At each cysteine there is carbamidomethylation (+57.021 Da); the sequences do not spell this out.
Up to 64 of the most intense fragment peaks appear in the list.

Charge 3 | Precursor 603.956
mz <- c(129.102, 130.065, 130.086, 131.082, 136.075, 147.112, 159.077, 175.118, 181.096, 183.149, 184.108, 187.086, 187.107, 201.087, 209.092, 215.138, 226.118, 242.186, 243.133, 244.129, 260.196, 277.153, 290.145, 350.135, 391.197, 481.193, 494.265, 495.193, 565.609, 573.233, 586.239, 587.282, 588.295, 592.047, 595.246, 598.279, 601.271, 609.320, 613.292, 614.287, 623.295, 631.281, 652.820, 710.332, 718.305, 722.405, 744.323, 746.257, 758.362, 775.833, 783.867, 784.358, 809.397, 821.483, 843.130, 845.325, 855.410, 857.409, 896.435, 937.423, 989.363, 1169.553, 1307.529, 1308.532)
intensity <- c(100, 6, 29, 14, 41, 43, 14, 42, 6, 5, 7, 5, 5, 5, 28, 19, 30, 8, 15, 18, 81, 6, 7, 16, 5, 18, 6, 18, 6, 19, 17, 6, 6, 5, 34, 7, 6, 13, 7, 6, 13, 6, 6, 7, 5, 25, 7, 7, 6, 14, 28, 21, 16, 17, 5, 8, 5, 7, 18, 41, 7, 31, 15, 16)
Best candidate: DKFN[Deamidated]ECGHVLYADIK
Posterior probability: 0.99
Modifications: deamidation on N4
Molecular formula: C80H120N20O26S
Calculated monoisotopic mass: 1808.8403 Da
Backbone bonds with an ion: 10 of 14
From protein: Heterogeneous nuclear ribonucleoprotein M (HNRNPM, P52272)
Measured neutral mass: 1808.846 Da
Residues whose order the peaks leave open: C6-H8, Y11-D13
Fragment assignments:
129.102 → y1-H2O
130.086 → y1-NH3
136.075 → imm Y
147.112 → y1
226.118 → b2-H2O
242.186 → y2-H2O
244.129 → b2
260.196 → y2
350.135 → internal YAD
391.197 → b3
495.193 → b8++
565.609 → y14+++
588.295 → y10++
598.279 → parent-NH3+++
601.271 → b10++
609.320 → y5
652.820 → y11++
710.332 → y12++
722.405 → y6
775.833 → b13++
783.867 → y13++
821.483 → y7
989.363 → b8

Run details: Taxonomy: Homo sapiens. The peptides come from proteins digested with trypsin. Fragmented by HCD.